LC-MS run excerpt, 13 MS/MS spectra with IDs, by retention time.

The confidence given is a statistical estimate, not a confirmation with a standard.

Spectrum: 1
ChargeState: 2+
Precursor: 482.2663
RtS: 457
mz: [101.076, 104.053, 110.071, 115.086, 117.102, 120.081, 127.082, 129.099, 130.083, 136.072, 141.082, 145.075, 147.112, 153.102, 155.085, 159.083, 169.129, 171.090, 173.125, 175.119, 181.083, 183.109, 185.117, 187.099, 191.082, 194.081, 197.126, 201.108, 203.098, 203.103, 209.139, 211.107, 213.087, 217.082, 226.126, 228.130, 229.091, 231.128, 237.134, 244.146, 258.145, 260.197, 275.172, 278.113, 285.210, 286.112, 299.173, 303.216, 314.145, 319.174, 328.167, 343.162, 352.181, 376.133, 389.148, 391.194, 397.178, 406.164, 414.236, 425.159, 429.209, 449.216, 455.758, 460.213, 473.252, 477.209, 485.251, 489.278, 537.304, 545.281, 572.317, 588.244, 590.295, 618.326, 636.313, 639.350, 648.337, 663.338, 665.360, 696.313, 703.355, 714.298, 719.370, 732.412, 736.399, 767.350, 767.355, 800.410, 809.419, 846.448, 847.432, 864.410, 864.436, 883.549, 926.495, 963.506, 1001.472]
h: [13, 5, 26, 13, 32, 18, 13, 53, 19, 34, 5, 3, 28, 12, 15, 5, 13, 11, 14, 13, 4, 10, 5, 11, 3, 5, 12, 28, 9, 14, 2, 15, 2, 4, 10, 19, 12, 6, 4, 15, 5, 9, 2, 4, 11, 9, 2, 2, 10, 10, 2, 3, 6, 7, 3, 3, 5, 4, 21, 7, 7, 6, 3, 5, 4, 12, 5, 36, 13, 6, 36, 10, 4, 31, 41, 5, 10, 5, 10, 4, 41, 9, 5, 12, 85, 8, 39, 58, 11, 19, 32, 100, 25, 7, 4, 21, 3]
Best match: VQAQNYLK 98%
Modified residues: none | Cleavages seen: 5 of 7 | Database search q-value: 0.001
Matched peaks:
* 147.112 = y1
* 260.197 = y2
* 537.304 = y4
* 665.360 = y5
* 736.399 = y6
* 228.130 = b2
* 299.173 = b3
* 648.337 = y5-NH3
* 719.370 = y6-NH3
* 847.432 = y7-NH3
* 211.107 = b2-NH3
* 314.145 = internal AQN
* 477.209 = internal AQNY

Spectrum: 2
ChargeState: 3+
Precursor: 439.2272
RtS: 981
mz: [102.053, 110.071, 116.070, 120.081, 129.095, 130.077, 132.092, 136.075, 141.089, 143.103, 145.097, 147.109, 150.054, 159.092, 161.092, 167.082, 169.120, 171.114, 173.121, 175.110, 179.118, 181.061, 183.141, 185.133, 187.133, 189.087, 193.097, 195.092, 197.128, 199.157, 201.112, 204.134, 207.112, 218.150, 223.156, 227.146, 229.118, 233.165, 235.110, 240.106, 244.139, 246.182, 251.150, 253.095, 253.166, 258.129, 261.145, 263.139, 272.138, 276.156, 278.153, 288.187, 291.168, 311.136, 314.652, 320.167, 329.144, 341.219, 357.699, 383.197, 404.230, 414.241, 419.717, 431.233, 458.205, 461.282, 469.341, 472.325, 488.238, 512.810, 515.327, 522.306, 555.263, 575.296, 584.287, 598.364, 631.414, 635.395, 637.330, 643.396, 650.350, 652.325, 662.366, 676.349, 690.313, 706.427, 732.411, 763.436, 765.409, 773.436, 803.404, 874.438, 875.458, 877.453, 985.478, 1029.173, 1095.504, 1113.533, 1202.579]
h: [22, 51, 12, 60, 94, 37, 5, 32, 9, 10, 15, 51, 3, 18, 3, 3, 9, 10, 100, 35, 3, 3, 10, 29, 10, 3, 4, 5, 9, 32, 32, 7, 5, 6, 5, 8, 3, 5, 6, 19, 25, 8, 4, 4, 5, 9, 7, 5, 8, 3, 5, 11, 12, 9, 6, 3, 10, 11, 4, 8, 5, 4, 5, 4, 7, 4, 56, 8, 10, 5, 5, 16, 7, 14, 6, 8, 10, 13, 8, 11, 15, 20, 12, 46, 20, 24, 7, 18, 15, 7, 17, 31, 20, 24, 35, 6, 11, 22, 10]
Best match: LAEQALDHFSGK 99%
Modified residues: none | Cleavages seen: 7 of 11 | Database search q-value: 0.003
Matched peaks:
* 204.134 = y2
* 291.168 = y3
* 575.296 = y5
* 690.313 = y6
* 803.404 = y7
* 874.438 = y8
* 1202.579 = y11
* 985.478 = y9-NH3
* 1113.533 = y10-H2O
* 1095.504 = b10-NH3
* 110.071 = H immonium
* 120.081 = F immonium

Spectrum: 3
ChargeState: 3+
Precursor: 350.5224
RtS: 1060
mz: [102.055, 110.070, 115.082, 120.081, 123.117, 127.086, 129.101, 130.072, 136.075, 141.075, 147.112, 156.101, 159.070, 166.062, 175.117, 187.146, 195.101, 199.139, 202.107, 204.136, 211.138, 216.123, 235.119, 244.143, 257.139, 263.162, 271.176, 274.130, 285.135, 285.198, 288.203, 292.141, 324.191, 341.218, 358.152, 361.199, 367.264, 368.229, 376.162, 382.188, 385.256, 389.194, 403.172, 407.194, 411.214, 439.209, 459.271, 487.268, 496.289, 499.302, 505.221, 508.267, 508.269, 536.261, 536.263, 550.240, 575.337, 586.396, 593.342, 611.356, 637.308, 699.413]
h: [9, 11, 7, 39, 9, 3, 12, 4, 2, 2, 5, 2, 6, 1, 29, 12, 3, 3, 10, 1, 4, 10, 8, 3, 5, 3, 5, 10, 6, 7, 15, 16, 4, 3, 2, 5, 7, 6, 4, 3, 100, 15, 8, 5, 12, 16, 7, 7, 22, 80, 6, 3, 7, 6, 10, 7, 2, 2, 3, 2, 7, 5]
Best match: GPHFPEPLR 99%
Modified residues: none | Cleavages seen: 6 of 8 | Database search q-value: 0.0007
Matched peaks:
* 175.117 = y1
* 288.203 = y2
* 385.256 = y3
* 611.356 = y5
* 292.141 = b3
* 439.209 = b4
* 536.263 = b5
* 271.176 = y2-NH3
* 368.229 = y3-NH3
* 496.289 = y4-H2O
* 593.342 = y5-H2O
* 274.130 = b3-H2O
* 127.086 = a2
* 411.214 = a4
* 508.267 = a5
* 235.119 = internal PH
* 257.139 = internal HF-CO
* 285.135 = internal HF
* 382.188 = internal PHF
* 102.055 = E immonium
* 110.070 = H immonium
* 120.081 = F immonium

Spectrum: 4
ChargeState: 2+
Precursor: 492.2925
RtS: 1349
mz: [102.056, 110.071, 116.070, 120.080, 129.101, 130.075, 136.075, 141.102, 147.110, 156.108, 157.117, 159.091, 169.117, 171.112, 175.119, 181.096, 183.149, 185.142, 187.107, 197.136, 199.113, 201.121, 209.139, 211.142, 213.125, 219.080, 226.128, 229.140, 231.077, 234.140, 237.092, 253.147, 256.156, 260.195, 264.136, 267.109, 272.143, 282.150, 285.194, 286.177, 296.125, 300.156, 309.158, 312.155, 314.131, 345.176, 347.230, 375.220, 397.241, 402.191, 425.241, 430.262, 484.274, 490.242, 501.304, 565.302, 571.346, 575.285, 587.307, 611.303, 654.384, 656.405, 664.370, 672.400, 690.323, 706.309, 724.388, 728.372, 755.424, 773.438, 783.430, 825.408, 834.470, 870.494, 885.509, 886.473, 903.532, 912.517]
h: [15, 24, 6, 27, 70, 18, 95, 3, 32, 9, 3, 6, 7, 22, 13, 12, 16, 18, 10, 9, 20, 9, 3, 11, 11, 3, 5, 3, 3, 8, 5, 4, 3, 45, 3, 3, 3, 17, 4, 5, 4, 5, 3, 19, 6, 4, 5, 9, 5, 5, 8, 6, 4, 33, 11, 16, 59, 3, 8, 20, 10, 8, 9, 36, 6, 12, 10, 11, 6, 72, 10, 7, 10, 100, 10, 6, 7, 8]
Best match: IPTTPVDLK 99%
Modified residues: none | Cleavages seen: 7 of 8 | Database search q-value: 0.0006
Matched peaks:
* 147.110 = y1
* 260.195 = y2
* 375.220 = y3
* 571.346 = y5
* 286.177 = y5^2+
* 672.400 = y6
* 773.438 = y7
* 870.494 = y8
* 211.142 = b2
* 724.388 = b7
* 129.101 = y1-H2O
* 229.140 = y4-NH3^2+
* 654.384 = y6-H2O
* 755.424 = y7-H2O
* 183.149 = a2
* 300.156 = internal PTT
* 312.155 = internal PVD
* 425.241 = internal PVDL
* 611.303 = internal PTTPVD

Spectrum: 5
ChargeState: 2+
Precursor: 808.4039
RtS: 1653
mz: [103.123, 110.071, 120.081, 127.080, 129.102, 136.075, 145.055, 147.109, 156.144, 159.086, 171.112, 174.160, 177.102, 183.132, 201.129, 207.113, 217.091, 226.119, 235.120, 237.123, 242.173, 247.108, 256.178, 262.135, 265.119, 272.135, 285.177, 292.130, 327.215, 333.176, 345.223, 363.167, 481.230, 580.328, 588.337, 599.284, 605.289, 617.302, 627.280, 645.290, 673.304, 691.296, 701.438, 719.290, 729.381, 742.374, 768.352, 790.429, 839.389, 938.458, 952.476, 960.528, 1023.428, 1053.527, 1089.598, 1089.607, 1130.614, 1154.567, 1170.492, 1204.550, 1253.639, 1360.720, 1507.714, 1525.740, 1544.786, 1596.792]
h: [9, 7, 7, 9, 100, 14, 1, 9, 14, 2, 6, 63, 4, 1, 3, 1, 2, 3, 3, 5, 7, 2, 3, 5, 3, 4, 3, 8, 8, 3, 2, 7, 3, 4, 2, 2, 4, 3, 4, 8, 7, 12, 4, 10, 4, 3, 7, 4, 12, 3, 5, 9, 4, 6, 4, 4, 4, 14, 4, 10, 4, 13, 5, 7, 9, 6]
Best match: GAYAVTTIAYADSQGK 99%
Modified residues: none | Cleavages seen: 8 of 15 | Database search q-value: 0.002
Matched peaks:
* 605.289 = y6
* 768.352 = y7
* 839.389 = y8
* 952.476 = y9
* 1053.527 = y10
* 1154.567 = y11
* 1253.639 = y12
* 292.130 = b3
* 363.167 = b4
* 129.102 = y1-H2O
* 136.075 = Y immonium

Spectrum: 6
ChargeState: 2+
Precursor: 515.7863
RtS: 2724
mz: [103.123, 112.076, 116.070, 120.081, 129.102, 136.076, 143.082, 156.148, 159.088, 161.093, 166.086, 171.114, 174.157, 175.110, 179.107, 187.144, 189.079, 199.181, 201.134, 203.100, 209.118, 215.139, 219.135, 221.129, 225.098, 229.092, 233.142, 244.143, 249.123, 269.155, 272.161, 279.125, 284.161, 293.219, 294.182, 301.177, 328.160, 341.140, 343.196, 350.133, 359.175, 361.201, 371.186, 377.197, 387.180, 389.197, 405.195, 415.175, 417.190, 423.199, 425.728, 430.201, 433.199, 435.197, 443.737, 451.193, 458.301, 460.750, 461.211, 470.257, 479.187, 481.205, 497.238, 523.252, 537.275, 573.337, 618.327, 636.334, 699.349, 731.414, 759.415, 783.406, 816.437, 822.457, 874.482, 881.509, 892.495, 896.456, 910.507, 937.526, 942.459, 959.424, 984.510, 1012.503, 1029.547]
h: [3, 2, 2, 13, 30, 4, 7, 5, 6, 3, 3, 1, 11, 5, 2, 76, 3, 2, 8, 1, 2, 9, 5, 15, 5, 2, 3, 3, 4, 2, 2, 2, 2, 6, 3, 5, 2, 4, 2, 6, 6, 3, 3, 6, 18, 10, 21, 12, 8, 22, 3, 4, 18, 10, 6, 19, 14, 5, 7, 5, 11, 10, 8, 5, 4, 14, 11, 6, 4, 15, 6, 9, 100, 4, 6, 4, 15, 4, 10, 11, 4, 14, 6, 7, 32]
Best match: TIGWDALVR 95%
Modified residues: none | Cleavages seen: 3 of 8 | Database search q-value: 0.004
Matched peaks:
* 573.337 = y5
* 759.415 = y6
* 816.437 = y7
* 215.139 = b2
* 272.161 = b3
* 187.144 = a2

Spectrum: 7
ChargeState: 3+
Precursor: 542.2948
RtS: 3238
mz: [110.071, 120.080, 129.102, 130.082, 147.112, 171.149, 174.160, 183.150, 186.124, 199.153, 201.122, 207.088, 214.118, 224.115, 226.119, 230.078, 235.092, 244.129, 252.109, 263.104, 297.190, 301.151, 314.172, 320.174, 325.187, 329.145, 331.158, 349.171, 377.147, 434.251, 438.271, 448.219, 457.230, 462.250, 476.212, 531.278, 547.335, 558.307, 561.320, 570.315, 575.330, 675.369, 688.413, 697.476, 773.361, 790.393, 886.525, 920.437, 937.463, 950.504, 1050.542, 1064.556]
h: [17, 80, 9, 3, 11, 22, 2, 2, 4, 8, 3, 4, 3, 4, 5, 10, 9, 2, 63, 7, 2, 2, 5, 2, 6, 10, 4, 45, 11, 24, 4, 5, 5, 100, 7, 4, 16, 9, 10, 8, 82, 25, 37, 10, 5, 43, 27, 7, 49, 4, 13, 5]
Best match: HNPLILFDNVISDK 99%
Modified residues: none | Cleavages seen: 9 of 13 | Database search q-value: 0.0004
Matched peaks:
* 147.112 = y1
* 349.171 = y3
* 561.320 = y5
* 675.369 = y6
* 790.393 = y7
* 937.463 = y8
* 1050.542 = y9
* 252.109 = b2
* 462.250 = b4
* 575.330 = b5
* 688.413 = b6
* 950.504 = b8
* 1064.556 = b9
* 129.102 = y1-H2O
* 244.129 = y2-H2O
* 773.361 = y7-NH3
* 920.437 = y8-NH3
* 558.307 = b5-NH3
* 224.115 = a2
* 434.251 = a4
* 547.335 = a5
* 186.124 = internal NV-CO
* 201.122 = internal IS
* 214.118 = internal NV
* 230.078 = internal DN
* 263.104 = internal FD
* 325.187 = internal NPL
* 329.145 = internal DNV
* 377.147 = internal FDN
* 438.271 = internal NPLI
* 476.212 = internal FDNV
* 110.071 = H immonium
* 120.080 = F immonium

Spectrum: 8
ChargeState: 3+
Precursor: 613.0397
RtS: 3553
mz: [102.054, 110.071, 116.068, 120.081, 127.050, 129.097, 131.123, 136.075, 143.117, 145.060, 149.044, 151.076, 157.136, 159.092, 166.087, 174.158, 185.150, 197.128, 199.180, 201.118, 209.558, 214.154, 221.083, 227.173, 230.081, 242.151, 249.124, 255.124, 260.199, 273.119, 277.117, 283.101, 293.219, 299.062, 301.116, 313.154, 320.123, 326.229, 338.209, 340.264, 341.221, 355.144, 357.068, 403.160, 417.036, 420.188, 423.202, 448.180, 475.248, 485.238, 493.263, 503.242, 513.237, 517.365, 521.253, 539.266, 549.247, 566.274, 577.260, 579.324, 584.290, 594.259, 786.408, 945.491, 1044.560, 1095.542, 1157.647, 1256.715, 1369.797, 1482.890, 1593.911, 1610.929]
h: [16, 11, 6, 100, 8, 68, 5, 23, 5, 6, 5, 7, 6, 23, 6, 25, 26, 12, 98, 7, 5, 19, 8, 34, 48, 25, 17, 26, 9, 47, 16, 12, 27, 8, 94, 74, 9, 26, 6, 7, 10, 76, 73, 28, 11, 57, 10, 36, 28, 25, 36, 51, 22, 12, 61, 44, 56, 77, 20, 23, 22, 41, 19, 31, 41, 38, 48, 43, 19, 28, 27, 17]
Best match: LIQLLVLVDKDEPTLK 99%
Modified residues: none | Cleavages seen: 8 of 15 | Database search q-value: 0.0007
Matched peaks:
* 260.199 = y2
* 945.491 = y8
* 1044.560 = y9
* 1157.647 = y10
* 579.324 = y10^2+
* 1256.715 = y11
* 1369.797 = y12
* 1482.890 = y13
* 1610.929 = y14
* 227.173 = b2
* 1593.911 = y14-NH3
* 338.209 = b3-NH3
* 199.180 = a2
* 102.054 = E immonium

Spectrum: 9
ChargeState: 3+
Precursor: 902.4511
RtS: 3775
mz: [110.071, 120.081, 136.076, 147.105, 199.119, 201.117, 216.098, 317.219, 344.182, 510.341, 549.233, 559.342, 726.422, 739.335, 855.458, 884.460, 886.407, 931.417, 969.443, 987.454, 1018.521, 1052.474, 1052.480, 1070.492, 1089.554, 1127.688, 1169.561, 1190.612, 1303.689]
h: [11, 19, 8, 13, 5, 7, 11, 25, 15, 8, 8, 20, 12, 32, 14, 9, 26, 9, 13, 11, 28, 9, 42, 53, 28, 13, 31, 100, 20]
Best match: AAAHSSDVFTTVSQITAYESEHLLK 90%
Modified residues: none | Cleavages seen: 10 of 24 | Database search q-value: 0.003
Matched peaks:
* 510.341 = y4
* 726.422 = y6
* 855.458 = y7
* 1018.521 = y8
* 1089.554 = y9
* 1190.612 = y10
* 1303.689 = y11
* 739.335 = b8
* 886.407 = b9
* 987.454 = b10
* 969.443 = b10-H2O
* 1070.492 = b11-H2O
* 1169.561 = b12-H2O
* 216.098 = internal SQ
* 110.071 = H immonium
* 120.081 = F immonium
* 136.076 = Y immonium

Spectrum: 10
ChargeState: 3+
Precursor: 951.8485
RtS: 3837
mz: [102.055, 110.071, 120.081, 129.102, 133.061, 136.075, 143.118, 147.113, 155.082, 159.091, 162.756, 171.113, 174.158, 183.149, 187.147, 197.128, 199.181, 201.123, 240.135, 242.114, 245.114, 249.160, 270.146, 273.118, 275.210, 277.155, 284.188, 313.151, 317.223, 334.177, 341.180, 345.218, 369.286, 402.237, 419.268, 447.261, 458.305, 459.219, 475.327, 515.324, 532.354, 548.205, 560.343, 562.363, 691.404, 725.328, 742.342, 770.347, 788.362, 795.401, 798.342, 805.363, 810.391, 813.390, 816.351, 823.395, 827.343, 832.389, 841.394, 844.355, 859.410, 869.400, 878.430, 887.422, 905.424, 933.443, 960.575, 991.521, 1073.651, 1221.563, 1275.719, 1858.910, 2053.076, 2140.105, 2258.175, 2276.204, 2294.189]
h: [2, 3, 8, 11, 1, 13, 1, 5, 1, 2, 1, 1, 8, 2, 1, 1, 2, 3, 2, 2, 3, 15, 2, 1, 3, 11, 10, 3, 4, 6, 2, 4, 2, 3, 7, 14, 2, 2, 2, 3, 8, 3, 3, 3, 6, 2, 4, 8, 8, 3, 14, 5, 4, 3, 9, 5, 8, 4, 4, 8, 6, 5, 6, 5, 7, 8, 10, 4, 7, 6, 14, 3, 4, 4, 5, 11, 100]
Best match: LYLGLPGSATGAGSGYISDLGLVESTVKK 98%
Modified residues: none | Cleavages seen: 14 of 28 | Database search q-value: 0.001
Matched peaks:
* 147.113 = y1
* 275.210 = y2
* 475.327 = y4
* 562.363 = y5
* 691.404 = y6
* 960.575 = y9
* 1073.651 = y10
* 1275.719 = y12
* 991.521 = y20^2+
* 2053.076 = y21
* 2140.105 = y22
* 2294.189 = y24
* 277.155 = b2
* 447.261 = b4
* 560.343 = b5
* 129.102 = y1-H2O
* 458.305 = y4-NH3
* 2276.204 = y24-H2O
* 249.160 = a2
* 419.268 = a4
* 143.118 = internal LG-CO
* 155.082 = internal PG
* 171.113 = internal LG
* 201.123 = internal IS
* 242.114 = internal PGS
* 273.118 = internal GAGS
* 313.151 = internal PGSA
* 334.177 = internal YLG
* 102.055 = E immonium
* 136.075 = Y immonium

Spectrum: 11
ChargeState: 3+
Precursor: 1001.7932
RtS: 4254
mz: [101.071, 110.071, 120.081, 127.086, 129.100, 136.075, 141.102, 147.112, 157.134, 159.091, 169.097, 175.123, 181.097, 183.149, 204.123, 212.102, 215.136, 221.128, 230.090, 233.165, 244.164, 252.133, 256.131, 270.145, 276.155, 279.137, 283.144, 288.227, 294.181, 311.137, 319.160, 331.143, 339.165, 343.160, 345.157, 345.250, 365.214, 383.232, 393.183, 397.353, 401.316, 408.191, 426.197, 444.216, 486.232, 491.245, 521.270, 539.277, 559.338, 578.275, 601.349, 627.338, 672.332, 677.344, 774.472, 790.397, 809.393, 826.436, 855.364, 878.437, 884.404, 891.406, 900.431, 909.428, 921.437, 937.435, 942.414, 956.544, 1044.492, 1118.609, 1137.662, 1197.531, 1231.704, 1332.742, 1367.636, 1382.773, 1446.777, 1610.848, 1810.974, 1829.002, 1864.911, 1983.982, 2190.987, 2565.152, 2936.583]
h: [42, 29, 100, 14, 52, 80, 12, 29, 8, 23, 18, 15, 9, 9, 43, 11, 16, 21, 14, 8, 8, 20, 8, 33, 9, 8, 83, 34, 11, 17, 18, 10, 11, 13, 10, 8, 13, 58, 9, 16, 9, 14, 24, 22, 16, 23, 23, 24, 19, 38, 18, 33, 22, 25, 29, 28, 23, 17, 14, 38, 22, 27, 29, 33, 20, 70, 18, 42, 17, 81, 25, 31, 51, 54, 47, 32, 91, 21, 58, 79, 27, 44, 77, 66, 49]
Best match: FYQGGFIWEWANHGIEFEDVSTADGK 90%
Modified residues: none | Cleavages seen: 10 of 25 | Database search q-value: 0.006
Matched peaks:
* 147.112 = y1
* 319.160 = y3
* 491.245 = y5
* 578.275 = y6
* 677.344 = y7
* 1197.531 = y11
* 1367.636 = y13
* 2190.987 = y19
* 2565.152 = y23
* 311.137 = b2
* 129.100 = y1-H2O
* 283.144 = a2
* 101.071 = Q immonium
* 110.071 = H immonium
* 120.081 = F immonium
* 136.075 = Y immonium
* 159.091 = W immonium

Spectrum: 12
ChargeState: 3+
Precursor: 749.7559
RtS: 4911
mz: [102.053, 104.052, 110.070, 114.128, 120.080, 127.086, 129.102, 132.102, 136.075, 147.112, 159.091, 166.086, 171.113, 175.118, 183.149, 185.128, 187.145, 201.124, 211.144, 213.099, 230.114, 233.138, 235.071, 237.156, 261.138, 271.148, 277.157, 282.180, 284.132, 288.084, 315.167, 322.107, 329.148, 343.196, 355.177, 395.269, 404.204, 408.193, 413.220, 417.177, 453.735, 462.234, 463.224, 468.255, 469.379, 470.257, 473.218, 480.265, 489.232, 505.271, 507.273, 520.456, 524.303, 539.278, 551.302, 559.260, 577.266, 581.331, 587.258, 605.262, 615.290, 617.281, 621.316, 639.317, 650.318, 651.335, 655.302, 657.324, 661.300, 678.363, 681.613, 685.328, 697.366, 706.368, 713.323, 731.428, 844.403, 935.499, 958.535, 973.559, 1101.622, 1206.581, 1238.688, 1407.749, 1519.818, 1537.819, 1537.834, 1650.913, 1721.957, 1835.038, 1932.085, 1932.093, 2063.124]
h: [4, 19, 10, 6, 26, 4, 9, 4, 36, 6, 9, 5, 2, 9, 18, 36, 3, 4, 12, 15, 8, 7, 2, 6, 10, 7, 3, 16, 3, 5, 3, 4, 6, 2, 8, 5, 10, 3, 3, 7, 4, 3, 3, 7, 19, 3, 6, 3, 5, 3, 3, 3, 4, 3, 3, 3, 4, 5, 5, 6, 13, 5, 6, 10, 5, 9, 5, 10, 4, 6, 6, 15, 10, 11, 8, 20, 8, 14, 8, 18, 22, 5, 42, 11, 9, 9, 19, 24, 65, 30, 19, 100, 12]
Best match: IAMPLAIEGLHQIEGSLSVLR 99%
Modified residues: none | Cleavages seen: 11 of 20 | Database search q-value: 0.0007
Matched peaks:
* 175.118 = y1
* 731.428 = y7
* 973.559 = y9
* 1101.622 = y10
* 1238.688 = y11
* 1537.834 = y14
* 1650.913 = y15
* 1721.957 = y16
* 1835.038 = y17
* 1932.093 = y18
* 2063.124 = y19
* 185.128 = b2
* 413.220 = b4
* 1519.818 = y14-H2O
* 171.113 = internal GL
* 183.149 = internal PL-CO
* 201.124 = internal SL
* 211.144 = internal PL
* 282.180 = internal PLA
* 524.303 = internal PLAIE
* 581.331 = internal PLAIEG
* 104.052 = M immonium
* 110.070 = H immonium

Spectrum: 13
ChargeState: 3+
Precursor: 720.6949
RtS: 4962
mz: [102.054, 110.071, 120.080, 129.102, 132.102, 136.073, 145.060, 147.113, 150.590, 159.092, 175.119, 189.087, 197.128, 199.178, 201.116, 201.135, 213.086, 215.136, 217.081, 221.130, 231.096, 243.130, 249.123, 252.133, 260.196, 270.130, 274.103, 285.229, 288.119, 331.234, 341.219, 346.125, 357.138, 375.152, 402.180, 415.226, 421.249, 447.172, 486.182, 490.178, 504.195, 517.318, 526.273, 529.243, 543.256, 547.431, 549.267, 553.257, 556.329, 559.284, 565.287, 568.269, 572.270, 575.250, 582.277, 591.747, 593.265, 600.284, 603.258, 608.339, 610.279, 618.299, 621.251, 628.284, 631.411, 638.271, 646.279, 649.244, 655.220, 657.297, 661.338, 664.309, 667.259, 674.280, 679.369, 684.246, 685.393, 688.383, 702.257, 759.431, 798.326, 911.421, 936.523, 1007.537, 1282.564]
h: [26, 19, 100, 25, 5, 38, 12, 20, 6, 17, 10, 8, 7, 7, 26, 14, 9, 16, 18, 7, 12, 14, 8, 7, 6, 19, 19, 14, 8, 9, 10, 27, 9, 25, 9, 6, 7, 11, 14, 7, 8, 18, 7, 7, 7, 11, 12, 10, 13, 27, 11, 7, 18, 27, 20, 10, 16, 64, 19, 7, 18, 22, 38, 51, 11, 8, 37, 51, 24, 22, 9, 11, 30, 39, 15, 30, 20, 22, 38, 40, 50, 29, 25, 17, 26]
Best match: LPENDNDIIETFADLEALK 90%
Modified residues: none | Cleavages seen: 8 of 18 | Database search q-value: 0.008
Matched peaks:
* 147.113 = y1
* 260.196 = y2
* 331.234 = y3
* 688.383 = y6
* 759.431 = y7
* 1007.537 = y9
* 798.326 = b7
* 911.421 = b8
* 129.102 = y1-H2O
* 556.329 = y5-NH3
* 102.054 = E immonium
* 120.080 = F immonium

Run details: The digestion used trypsin.